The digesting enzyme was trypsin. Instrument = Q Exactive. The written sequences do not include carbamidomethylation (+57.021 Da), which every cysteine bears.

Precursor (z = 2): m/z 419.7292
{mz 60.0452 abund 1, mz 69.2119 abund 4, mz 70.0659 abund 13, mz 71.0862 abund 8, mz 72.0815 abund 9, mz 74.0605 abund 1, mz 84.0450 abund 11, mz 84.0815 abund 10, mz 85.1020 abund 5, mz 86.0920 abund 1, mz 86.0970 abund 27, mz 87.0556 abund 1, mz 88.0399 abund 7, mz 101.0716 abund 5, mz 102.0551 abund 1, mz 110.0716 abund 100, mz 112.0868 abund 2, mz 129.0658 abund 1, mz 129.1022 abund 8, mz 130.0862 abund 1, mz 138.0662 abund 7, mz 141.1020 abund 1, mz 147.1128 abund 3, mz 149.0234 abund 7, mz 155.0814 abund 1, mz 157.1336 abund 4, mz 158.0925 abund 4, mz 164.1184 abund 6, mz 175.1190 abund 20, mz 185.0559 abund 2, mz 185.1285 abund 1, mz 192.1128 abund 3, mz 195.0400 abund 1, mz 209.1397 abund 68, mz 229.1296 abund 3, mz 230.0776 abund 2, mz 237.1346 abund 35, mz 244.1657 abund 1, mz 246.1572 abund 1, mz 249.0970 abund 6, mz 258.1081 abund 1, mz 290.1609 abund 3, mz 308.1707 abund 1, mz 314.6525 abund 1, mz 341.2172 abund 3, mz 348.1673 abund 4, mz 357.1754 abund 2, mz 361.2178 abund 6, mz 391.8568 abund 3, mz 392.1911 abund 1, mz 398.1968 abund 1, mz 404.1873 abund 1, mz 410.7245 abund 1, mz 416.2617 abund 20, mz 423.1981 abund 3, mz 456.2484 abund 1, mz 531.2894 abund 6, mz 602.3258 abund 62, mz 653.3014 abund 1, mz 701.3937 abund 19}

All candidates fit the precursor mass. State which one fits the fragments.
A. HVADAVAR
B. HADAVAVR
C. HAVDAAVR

HVADAVAR, option A.

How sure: 0.99
Peak identities: y1 (175.1190), y2 (246.1572), y4 (416.2617), y5 (531.2894), y6 (602.3258), y7 (701.3937), b2 (237.1346), b3 (308.1707), b4 (423.1981), y1-NH3 (158.0925), y2-NH3 (229.1296), b3-H2O (290.1609), a2 (209.1397), parent-H2O^2+ (410.7245), internal ADA (258.1081), internal VADA (357.1754), Imm-V (72.0815), Imm-D (88.0399), Imm-H (110.0716), Imm-R-NH3 (112.0868)